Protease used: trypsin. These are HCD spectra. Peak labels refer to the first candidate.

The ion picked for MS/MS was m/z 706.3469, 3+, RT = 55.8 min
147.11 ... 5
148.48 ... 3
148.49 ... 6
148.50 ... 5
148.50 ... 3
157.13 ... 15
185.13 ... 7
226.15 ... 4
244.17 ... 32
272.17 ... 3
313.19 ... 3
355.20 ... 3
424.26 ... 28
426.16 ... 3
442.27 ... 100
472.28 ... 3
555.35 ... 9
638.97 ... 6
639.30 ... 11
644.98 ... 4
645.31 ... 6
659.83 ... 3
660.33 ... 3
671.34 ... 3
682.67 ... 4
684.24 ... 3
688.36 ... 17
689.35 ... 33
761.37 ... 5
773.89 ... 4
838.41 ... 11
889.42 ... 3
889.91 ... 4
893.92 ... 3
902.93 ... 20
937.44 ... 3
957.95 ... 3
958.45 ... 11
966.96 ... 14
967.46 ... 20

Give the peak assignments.
147.11 y1
244.17 y2
761.37 y7
659.83 y12^2
773.89 y14^2
838.41 y15^2
902.93 y16^2
966.96 y17^2
644.98 y17^3
682.67 y18^3
185.13 b2
313.19 b3
937.44 b17^2
226.15 y2-H2O
355.20 y3-H2O
893.92 y16-H2O^2
957.95 y17-H2O^2
958.45 y17-NH3^2
157.13 a2
645.31 y17^3 13C
660.33 y12^2 13C
967.46 y17^2 13C

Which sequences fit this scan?
ALQEEIDRESGKTEASEPK
Confidence in the match: high
Runners-up: nothing close